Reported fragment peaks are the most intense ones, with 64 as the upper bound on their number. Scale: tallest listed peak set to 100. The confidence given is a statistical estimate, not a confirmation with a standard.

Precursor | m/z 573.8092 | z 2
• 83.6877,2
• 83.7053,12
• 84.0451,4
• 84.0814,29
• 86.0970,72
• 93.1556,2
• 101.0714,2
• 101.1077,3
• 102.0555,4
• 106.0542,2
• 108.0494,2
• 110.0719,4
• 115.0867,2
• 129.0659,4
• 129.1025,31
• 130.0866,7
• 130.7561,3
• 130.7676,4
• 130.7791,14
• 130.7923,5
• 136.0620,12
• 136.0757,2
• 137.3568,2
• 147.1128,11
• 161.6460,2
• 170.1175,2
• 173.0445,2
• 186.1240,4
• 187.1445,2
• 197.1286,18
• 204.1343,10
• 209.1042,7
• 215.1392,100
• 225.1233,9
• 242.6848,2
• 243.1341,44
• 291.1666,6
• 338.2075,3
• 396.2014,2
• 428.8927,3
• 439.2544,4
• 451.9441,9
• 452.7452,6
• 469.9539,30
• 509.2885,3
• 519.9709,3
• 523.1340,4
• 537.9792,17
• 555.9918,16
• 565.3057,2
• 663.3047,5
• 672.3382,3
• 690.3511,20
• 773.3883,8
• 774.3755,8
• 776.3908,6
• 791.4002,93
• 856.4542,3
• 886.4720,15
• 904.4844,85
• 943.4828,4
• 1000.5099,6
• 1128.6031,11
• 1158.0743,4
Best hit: EIITDRQSGK
ID confidence: 0.99
Next best: none
PTMs: none
Molecular formula: C47H83N15O18
Monoisotopic mass: 1145.6041 Da
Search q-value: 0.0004
Species: Homo sapiens
Neutral mass: 1145.604 Da
Peak assignments: 84.0451: immonium E-H2O, 84.0814: immonium K-NH3, 86.0970: immonium L/I, 101.0714: immonium Q, 101.1077: immonium K, 102.0555: a1, 129.1025: y1-H2O, 130.0866: y1-NH3, 147.1128: y1, 186.1240: y2-H2O, 204.1343: y2, 215.1392: a2, 225.1233: b2-H2O, 243.1341: b2, 291.1666: y3, 338.2075: b3-H2O, 396.2014: y7^2, 439.2544: b4-H2O, 452.7452: y8^2, 509.2885: y9^2, 672.3382: y6-H2O, 690.3511: y6, 773.3883: y7-H2O, 774.3755: y7-NH3, 791.4002: y7, 856.4542: b7, 886.4720: y8-H2O, 904.4844: y8, 943.4828: b8, 1000.5099: b9

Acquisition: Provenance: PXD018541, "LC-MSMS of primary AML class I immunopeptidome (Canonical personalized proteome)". The sample originates from Homo sapiens. About 98 million thawed leukemic blasts were snap-frozen. MHC class I peptides were immunopurified and analysed by label-free LC-MS/MS on a Q Exactive HF, mostly in two technical replicates per sample. Experimental condition: material: leukemic blasts; clinical group: acute myeloid leukemia; extract: MHC class I peptides. Enzyme: none (no digestion step). Measured on Q Exactive HF.